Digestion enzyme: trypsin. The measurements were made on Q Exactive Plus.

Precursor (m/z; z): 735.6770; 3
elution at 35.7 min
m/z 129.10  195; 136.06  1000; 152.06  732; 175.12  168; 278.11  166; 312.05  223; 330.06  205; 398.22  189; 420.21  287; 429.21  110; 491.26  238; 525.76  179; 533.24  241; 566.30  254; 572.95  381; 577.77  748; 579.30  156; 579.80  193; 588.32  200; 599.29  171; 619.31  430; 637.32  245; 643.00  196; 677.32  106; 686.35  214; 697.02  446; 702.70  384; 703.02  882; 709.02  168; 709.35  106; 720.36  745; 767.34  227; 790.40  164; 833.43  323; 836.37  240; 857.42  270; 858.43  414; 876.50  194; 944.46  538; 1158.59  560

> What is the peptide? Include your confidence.
(-17.03)-QS(+79.97)PLHGNHITISHTQATGSR (confident)

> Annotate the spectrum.
175.12 (y1); 491.26 (y5); 619.31 (y6); 720.36 (y7); 857.42 (y8); 429.21 (y8 2+); 944.46 (y9); 1158.59 (y11); 579.80 (y11 2+); 790.40 (y15 2+); 643.00 (y18 3+); 278.11 (b3-H3PO4); 836.37 (b8-H3PO4); 525.76 (b10-H3PO4 2+); 703.02 (precursor-H3PO4 3+)